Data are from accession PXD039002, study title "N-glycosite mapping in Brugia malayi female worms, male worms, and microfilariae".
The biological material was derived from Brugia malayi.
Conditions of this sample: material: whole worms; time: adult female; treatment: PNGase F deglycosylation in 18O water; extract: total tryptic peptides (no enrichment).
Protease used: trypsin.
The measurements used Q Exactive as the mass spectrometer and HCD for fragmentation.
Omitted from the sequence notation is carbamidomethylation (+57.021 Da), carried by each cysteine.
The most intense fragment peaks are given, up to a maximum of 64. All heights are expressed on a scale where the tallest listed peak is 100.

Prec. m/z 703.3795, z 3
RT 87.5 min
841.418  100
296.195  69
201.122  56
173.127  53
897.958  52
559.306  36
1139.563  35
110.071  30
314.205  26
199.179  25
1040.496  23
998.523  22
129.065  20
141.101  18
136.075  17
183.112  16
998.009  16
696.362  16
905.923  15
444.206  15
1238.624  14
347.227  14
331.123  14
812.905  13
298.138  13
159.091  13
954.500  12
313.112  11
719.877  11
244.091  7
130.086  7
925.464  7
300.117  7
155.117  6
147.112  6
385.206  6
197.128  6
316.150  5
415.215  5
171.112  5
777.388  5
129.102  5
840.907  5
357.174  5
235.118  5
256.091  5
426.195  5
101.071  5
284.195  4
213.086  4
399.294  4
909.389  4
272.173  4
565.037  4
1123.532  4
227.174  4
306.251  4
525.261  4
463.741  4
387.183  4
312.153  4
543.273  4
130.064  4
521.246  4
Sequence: ISILGADSLVVDTQHPDSLK
Confidence: 99%
Theoretical neutral mass: 2107.1161 Da | Explained intensity: 81% | Cleavages seen: 15 of 19 | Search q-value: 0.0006 | Protein's organism: Brugia malayi | Residues whose order the peaks leave open: S8-L9, T13-Q14, P16-D17, S18-L19
Ions assigned: Q immonium (101.07); H immonium (110.07); GA internal (129.07); y1-H2O (129.10); y1-NH3 (130.09); y1 (147.11); LG internal (171.11); a2 (173.13); b2-H2O (183.11); IL-CO internal (199.18); b2 (201.12); PD internal (213.09); IL internal (227.17); HP internal (235.12); GAD internal (244.09); ILG internal (284.20); b3-H2O (296.20); DSL-H2O internal (298.14); PDS internal (300.12); b3 (314.21); DSL internal (316.15); GADS internal (331.12); y3 (347.23); LGAD internal (357.17); ADSL internal (387.18); DSLV internal (415.22); VDTQ internal (444.21); y5 (559.31); y6 (696.36); y13²⁺ (719.88); y14²⁺ (777.39); y15²⁺ (812.91); y16²⁺ (841.42); y17²⁺ (897.96); y8 (925.46); y18²⁺ (954.50); y19²⁺ (998.01); y9 (1040.50); y10 (1139.56); y11 (1238.62)